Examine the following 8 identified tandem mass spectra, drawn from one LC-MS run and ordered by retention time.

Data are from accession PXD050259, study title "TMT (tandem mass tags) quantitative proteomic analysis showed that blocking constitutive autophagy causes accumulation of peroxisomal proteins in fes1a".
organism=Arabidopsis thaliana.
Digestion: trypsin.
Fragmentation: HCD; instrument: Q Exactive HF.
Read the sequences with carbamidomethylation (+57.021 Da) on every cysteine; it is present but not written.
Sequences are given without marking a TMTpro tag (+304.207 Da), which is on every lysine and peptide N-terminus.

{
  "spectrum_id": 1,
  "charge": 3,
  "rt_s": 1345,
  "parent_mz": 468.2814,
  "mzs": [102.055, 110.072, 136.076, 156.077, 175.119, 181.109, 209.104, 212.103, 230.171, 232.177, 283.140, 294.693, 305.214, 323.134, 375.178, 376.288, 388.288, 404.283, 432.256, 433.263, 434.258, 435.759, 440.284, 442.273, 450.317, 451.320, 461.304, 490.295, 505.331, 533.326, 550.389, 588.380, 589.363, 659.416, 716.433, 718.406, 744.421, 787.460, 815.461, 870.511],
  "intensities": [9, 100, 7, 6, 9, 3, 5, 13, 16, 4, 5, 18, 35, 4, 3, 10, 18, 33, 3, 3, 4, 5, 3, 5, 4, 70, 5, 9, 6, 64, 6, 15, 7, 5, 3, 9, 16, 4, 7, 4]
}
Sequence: VEPNAHK (confident, 99%)
Annotation: {"y1+ +K": 451.320, "y2+ +H": 588.380, "y2++": 294.693, "y3+ +A": 659.416, "y5+ +PN": 870.511, "y5++": 435.759, "b1+ +V": 404.283, "b2+ +E": 533.326, "b4+ +PN": 744.421, "b5+ +A": 815.461, "a1+": 376.288, "a2+": 505.331, "a5+": 787.460, "internal AH-CO": 181.109, "internal AH": 209.104, "internal PN": 212.103, "internal PNA": 283.140, "imm(E)": 102.055, "imm(H)": 110.072, "tag ion": 305.214}

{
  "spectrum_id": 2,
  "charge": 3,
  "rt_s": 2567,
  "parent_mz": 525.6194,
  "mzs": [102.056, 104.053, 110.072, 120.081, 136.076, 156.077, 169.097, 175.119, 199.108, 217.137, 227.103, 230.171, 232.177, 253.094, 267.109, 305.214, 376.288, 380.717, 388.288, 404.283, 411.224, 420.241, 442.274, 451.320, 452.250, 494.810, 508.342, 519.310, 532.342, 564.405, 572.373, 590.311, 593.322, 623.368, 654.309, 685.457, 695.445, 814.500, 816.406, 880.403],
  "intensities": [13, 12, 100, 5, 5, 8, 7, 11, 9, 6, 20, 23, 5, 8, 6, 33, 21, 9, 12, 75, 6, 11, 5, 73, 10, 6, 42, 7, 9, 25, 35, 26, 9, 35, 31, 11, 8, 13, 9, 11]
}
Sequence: M[+15.9949]SDPEMIK (confident, 99%)
Annotation: {"y1+ +K": 451.320, "y2+ +I": 564.405, "y3+ +M": 695.445, "b1+ +M[+15.9949]": 452.250, "b3+ +SD": 654.309, "b5+ +PE": 880.403, "b3-CH4SO+": 590.311, "b5-CH4SO+": 816.406, "imm(E)": 102.056, "imm(M)": 104.053, "tag ion": 305.214}

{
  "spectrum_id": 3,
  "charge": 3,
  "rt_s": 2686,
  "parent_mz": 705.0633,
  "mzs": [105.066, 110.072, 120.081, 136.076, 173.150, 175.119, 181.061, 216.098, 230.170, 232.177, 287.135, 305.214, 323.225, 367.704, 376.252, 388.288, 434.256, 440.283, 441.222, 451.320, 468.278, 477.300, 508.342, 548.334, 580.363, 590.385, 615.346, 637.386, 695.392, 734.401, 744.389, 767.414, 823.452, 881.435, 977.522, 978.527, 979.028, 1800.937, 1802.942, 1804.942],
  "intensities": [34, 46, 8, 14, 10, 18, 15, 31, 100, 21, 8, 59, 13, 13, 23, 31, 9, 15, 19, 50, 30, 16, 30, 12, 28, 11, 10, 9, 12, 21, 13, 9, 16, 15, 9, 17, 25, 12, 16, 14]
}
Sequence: YFENKQDEK (confident, 99%)
Annotation: {"y1+ +K": 451.320, "y2+ +E": 580.363, "y3+ +D": 695.392, "y4+ +Q": 823.452, "b1+ +Y": 468.278, "b2+ +F": 615.346, "b3+ +E": 744.389, "b7++": 767.414, "a1+": 440.283, "imm(F)": 120.081, "imm(Y)": 136.076, "tag ion": 305.214}

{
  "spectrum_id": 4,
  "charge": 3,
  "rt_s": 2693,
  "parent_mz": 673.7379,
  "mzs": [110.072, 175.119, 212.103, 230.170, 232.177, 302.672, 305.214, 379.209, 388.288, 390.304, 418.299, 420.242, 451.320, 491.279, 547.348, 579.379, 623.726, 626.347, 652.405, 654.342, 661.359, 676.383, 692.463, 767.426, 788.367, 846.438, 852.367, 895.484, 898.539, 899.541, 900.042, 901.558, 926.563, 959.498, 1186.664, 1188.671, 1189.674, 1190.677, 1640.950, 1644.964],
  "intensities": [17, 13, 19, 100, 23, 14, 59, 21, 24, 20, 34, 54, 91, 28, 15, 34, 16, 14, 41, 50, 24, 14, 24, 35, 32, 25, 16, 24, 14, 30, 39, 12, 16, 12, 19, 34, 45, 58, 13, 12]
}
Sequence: IEEM[+15.9949]EAIKK (probable, 90%)
Annotation: {"y1+ +K": 451.320, "b1+ +I": 418.299, "b2+ +E": 547.348, "b3+ +E": 676.383, "b6-CH4SO+": 959.498, "a1+": 390.304, "precursor-CH4SO+++": 652.405, "tag ion": 305.214}
Likely interfering peptide: GGQGGAGGPGGLGGPM[+15.9949]DFGR (3+, m/z 674.66): y1+ 175.119, y3+ 379.209, b5+ 661.359, b8+ 846.438, y8+ 852.367

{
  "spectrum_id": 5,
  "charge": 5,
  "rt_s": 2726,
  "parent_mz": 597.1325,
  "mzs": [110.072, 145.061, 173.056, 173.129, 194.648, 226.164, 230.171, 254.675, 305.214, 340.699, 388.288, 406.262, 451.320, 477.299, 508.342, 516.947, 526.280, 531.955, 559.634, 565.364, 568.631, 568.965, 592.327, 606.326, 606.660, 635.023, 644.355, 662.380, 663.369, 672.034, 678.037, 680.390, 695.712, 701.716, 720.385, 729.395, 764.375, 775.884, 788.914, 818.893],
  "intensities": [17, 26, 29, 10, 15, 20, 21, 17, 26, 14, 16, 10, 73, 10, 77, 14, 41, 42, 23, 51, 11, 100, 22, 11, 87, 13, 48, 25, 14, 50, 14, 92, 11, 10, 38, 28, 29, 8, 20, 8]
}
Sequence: TADGDEGGKHQLITATVNGGK (confident, 99%)
Annotation: {"y1+ +K": 451.320, "y1++": 226.164, "y2+ +G": 508.342, "y2++": 254.675, "y3+ +G": 565.364, "b1+ +T": 406.262, "b2+ +A": 477.299, "b3+ +D": 592.327, "b5+ +GD": 764.375, "b9++": 720.385, "b10++ +H": 788.914, "b10+++": 526.280, "b11+++ +Q": 568.965, "b12+++ +L": 606.660, "b13+++ +I": 644.355, "b14+++ +T": 678.037, "b15+++ +A": 701.716, "y4-NH3+": 662.380, "internal DG-CO": 145.061, "internal DG": 173.056, "imm(H)": 110.072, "tag ion": 305.214}

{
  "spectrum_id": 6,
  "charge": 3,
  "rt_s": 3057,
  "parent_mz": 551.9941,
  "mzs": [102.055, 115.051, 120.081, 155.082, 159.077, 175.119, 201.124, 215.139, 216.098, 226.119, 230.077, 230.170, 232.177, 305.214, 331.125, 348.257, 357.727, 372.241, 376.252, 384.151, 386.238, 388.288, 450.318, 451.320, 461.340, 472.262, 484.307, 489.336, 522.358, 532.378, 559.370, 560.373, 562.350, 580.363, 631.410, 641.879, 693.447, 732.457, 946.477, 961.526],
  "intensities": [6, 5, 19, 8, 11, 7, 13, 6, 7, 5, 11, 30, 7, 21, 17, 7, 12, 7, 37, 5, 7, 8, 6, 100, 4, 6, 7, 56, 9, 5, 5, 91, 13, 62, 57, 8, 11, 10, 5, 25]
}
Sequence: ALAATGGDLEK (confident, 99%)
Annotation: {"y1+ +K": 451.320, "y2+ +E": 580.363, "y3+ +L": 693.447, "b1+ +A": 376.252, "b2+ +L": 489.336, "b3+ +A": 560.373, "b4+ +A": 631.410, "b5+ +T": 732.457, "b8+ +GGD": 961.526, "y2-H2O+": 562.350, "a1+": 348.257, "a2+": 461.340, "a3+": 532.378, "internal GG": 115.051, "internal TG": 159.077, "internal TGG": 216.098, "internal GGD": 230.077, "internal TGGD": 331.125, "imm(E)": 102.055, "tag ion": 305.214}

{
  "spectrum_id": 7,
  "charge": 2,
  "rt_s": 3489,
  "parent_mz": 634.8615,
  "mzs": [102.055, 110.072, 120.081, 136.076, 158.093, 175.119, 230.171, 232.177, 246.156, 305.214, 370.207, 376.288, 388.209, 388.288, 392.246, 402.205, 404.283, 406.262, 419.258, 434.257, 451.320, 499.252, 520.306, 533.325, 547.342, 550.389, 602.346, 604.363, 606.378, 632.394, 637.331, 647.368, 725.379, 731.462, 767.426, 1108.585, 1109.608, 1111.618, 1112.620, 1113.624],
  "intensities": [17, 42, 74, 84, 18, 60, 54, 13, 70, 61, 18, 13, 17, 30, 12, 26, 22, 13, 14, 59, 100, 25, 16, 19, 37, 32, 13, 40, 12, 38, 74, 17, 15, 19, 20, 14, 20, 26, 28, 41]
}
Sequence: VLDVYEAR (confident, 99%)
Annotation: {"y1+ +R": 175.119, "y2+ +A": 246.156, "y5+ +VYE": 637.331, "b1+ +V": 404.283, "b3+ +LD": 632.394, "b4+ +V": 731.462, "y1-NH3+": 158.093, "a1+": 376.288, "imm(E)": 102.055, "imm(Y)": 136.076, "tag ion": 305.214}

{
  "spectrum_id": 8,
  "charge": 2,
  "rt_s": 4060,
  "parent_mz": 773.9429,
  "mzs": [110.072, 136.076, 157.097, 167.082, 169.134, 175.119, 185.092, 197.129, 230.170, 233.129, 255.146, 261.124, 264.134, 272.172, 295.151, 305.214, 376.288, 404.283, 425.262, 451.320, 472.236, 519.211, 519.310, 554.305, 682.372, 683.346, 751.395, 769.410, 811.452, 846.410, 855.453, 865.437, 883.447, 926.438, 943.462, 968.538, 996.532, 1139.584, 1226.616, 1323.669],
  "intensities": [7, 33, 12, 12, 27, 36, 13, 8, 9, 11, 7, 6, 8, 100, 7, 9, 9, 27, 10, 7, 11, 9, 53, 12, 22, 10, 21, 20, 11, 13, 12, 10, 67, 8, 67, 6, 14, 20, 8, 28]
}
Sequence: VSDNITLLDPR (probable, 85%); or anything else (unlikely, 15%)
Annotation: {"y1+ +R": 175.119, "y2+ +P": 272.172, "b1+ +V": 404.283, "y2-NH3+": 255.146, "a1+": 376.288, "tag ion": 305.214}
Likely interfering peptide: VDYSNLPSPVPYEELHR (3+, m/z 773.74): y3+ 425.262, b2+ 519.310, y4+ 554.305, b3+ 682.372, y5+ 683.346, b4+ 769.410, y6+ 846.410, b5+ 883.447, y7+ 943.462, b6+ 996.532, y9+ 1139.584, y10+ 1226.616, y11+ 1323.669